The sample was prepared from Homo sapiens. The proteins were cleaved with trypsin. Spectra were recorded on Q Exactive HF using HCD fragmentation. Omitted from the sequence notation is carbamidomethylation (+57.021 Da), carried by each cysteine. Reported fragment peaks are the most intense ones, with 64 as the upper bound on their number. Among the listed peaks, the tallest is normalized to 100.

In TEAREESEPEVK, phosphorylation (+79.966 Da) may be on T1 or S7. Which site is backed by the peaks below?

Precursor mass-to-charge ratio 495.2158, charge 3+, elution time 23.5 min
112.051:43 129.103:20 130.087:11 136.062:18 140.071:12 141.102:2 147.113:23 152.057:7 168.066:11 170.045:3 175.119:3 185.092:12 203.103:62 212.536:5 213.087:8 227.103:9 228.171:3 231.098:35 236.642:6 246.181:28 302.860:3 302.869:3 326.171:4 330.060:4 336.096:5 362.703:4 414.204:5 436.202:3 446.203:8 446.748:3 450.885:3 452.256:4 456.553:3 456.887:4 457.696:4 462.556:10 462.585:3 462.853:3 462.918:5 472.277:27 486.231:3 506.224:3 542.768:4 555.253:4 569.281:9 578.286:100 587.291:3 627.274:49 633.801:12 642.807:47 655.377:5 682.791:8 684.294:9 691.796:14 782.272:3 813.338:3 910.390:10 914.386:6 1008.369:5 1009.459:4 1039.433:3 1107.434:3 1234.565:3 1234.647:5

With the modification at S7, the peptide reads TEAREES[+79.9663]EPEVK. For b2 at 231.098, y10^2+ at 627.274 and y11^2+ at 691.796, S7 gives a match and placement on T1 gives none.

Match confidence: 99%
Identified fragments: 129.103 y1-H2O, 130.087 y1-NH3, 147.113 y1, 203.103 a2, 213.087 b2-H2O, 227.103 EP internal, 228.171 y2-H2O, 231.098 b2, 236.642 y4^2+, 246.181 y2, 326.171 PEV internal, 457.696 b8-H3PO4^2+, 462.556 precursor-H3PO4^3+, 472.277 y4, 486.231 EARE internal, 506.224 b9-H3PO4^2+, 542.768 y9-H3PO4^2+, 578.286 y10-H3PO4^2+, 627.274 y10^2+, 642.807 y11-H3PO4^2+, 682.791 y11-H2O^2+, 691.796 y11^2+, 914.386 b8-H3PO4